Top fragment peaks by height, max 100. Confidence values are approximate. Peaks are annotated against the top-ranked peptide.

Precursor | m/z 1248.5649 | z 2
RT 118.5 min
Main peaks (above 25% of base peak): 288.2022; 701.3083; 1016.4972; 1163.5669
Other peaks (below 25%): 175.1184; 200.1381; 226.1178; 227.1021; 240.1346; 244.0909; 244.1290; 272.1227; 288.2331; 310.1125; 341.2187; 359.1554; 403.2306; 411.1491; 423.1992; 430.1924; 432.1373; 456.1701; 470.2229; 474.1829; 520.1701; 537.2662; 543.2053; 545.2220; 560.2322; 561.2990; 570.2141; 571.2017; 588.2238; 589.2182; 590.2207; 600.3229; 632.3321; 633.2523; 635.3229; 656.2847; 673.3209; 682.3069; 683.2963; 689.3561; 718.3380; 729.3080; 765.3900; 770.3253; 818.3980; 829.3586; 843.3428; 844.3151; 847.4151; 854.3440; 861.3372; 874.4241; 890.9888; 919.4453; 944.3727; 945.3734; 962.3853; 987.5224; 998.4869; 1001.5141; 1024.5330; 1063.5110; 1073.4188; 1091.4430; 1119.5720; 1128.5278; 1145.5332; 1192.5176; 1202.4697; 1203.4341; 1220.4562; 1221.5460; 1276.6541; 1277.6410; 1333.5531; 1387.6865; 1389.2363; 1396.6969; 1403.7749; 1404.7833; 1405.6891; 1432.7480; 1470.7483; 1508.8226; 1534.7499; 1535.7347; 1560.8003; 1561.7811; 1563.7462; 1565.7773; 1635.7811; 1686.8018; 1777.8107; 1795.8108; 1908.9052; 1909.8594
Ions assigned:
175.1184 y1
244.1290 a2
272.1227 b2
288.2022 y2
359.1554 b3
403.2306 y3
430.1924 int SDNL
432.1373 int DSDN
456.1701 b4-H2O
474.1829 b4
520.1701 int C[+57.0215]TEE
560.2322 a5
561.2990 y5
570.2141 b5-H2O
571.2017 b5-NH3
588.2238 b5
632.3321 y6
683.2963 b6-H2O
689.3561 y7
701.3083 b6
818.3980 y8
844.3151 b7-NH3
861.3372 b7
919.4453 y9
944.3727 b8-H2O
945.3734 b8-H2O M+1
962.3853 b8
998.4869 y10-H2O
1016.4972 y10
1073.4188 b9-H2O
1163.5669 y11
1202.4697 b10-H2O
1203.4341 b10-NH3
1276.6541 y12
1333.5531 b11
1387.6865 y13-H2O
1405.6891 y13
1635.7811 y15
1777.8107 y16-H2O
1795.8108 y16
1908.9052 y17
Suggested sequence: [+57.0215]-VDSDNLC[+57.0215]TEEIFPTEGAGTDLR (55%) / VD[+57.0215]SDNLC[+57.0215]TEEIFPTEGAGTDLR (15%)
The peaks do not settle the modification site.
Neutral mass: 2495.115 Da

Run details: The biological material was derived from Mus musculus. Experimental condition: genotype: wild type. Protein cleavage by trypsin. The fragmentation method was HCD, and the measurements were made on Q Exactive Plus.